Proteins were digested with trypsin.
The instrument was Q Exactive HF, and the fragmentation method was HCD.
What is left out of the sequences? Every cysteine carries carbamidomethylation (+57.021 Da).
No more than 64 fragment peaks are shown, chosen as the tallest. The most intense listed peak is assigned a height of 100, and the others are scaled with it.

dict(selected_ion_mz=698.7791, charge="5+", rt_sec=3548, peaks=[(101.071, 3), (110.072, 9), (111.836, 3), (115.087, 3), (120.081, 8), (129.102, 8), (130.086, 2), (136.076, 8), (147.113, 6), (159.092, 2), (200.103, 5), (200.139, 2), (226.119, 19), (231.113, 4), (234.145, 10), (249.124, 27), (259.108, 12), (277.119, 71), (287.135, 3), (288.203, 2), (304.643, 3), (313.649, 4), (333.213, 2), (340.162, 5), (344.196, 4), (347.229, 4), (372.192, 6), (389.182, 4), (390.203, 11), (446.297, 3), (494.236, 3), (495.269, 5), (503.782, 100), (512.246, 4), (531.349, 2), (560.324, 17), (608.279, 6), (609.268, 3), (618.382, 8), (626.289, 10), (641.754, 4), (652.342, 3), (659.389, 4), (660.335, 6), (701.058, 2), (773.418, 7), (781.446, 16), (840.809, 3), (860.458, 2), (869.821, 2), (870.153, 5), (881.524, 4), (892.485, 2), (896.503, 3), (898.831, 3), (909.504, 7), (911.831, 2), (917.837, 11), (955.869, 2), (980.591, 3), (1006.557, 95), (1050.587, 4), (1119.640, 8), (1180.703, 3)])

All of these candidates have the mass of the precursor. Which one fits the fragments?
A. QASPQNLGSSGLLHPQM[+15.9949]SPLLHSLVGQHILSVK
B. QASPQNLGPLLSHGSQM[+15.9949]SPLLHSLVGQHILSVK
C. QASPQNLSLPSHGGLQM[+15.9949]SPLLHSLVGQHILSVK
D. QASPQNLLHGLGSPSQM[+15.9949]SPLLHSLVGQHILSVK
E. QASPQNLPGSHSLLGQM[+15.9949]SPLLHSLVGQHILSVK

A, namely QASPQNLGSSGLLHPQM[+15.9949]SPLLHSLVGQHILSVK.

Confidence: confident, 99%
Fragment assignments:
101.071	a(1)
110.072	imm H
129.102	y(1)-H2O
130.086	y(1)-NH3
147.113	y(1)
200.103	b(2)
287.135	b(3)
333.213	y(3)
446.297	y(4)
494.236	b(5)-H2O
512.246	b(5)
608.279	b(6)-H2O
609.268	b(6)-NH3
626.289	b(6)
659.389	y(12)++
840.809	y(23)+++
869.821	y(24)+++
870.153	y(24)+++ 13C
881.524	y(8)
898.831	y(25)+++
917.837	y(26)+++
980.591	y(9)
1050.587	y(19)++
1180.703	y(11)
Probable second peptide in the scan: EFLPQYSALISK (2+, m/z 698.38): y(2) 234.145, b(2) 277.119, y(3) 347.229, b(3) 390.203, y(5) 531.349, y(6) 618.382, y(7) 781.446, y(8) 909.504, y(9) 1006.557, y(10) 1119.640